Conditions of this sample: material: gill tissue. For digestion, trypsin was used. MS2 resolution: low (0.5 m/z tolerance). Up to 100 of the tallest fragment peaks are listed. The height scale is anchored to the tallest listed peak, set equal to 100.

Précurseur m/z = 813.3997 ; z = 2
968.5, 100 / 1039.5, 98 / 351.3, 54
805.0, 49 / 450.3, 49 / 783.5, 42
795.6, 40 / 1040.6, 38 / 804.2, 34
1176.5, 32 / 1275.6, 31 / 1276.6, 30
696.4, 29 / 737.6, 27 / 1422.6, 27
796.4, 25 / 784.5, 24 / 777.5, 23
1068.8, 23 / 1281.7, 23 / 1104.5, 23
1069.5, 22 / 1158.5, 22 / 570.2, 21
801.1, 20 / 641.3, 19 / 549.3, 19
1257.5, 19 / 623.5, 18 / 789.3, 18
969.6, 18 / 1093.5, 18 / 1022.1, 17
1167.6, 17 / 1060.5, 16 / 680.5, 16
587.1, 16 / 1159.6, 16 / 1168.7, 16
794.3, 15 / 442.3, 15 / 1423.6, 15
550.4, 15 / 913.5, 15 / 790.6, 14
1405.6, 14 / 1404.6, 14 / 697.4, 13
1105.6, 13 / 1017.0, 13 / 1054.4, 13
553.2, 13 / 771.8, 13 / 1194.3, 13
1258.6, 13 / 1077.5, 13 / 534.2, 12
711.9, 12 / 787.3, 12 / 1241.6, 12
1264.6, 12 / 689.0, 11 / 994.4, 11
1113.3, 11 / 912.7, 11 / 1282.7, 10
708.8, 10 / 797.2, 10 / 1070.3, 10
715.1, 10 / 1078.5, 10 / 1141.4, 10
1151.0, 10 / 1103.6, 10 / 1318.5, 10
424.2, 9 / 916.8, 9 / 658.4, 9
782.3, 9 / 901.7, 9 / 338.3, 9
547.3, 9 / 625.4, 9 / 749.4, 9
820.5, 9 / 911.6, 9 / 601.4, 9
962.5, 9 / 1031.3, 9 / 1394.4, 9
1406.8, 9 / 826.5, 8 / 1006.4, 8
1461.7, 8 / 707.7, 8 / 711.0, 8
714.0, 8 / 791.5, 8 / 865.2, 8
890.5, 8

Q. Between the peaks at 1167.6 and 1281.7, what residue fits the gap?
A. With a residue mass of 114.0, asparagine (N) matches the gap of 114.1.

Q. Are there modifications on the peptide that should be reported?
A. Negative.

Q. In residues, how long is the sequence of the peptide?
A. Residue count: 16.

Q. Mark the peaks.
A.
351.3 y_3 +FGK
450.3 y_4 +V
549.3 y_5 +V
696.4 y_6 +F
783.5 y_7 +S
911.6 y_8 +Q
968.5 y_9 +G
1039.5 y_10 +A
1167.6 y_11 +Q
1281.7 y_12 +N
749.4 y_14 2+ +SE
587.1 b_6
658.4 b_7 +A
1077.5 b_11
1176.5 b_12 +V
1275.6 b_13 +V
1422.6 b_14 +F
1264.6 y_12-NH3
570.2 b_6-NH3
641.3 b_7-NH3
1060.5 b_11-NH3
1158.5 b_12-H2O
1461.7 b_15-H2O
804.2 parent-H2O 2+
697.4 y_6 isotope
784.5 y_7 isotope
969.6 y_9 isotope
1040.6 y_10 isotope
1078.5 b_11 isotope
1159.6 b_12-H2O isotope
1276.6 b_13 isotope
1282.7 y_12 isotope
1423.6 b_14 isotope

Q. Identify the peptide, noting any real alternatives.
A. AGSENQAGQSFVVFGK
Reliability: 0.99

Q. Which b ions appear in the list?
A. b6, b7, b11, b12, b13 and b14.

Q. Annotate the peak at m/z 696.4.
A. Peak at m/z 696.4, assigned y_6: the last 6 residues (FVVFGK), charge 1+.

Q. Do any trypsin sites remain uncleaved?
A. Count: 0.